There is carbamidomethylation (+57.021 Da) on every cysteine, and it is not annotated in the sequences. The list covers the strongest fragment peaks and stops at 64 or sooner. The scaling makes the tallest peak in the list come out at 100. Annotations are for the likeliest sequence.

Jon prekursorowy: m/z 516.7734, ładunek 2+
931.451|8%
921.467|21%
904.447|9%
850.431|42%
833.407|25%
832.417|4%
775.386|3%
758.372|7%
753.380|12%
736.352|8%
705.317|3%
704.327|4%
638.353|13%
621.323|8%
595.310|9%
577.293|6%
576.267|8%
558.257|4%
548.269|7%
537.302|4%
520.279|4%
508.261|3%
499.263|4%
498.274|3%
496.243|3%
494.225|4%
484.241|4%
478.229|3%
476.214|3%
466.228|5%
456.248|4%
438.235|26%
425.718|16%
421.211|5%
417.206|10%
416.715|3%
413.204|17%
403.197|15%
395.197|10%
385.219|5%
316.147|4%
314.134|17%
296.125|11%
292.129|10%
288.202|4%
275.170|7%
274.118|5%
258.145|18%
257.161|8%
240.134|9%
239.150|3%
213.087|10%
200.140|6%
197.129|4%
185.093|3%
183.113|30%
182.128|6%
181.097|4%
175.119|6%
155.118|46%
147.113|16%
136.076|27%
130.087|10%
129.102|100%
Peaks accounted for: no ion series assigned
Shortlist: no peptide assigned
Observed mass: 1031.532 Da

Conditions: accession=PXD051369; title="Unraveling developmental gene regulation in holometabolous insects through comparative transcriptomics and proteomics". Material from Bombyx mori was analysed. Conditions of this sample: material: whole animal; time: egg, freshly laid (white); stage: egg. Peptides were generated by digestion with trypsin. Instrument: Orbitrap Exploris 480; fragmentation: HCD.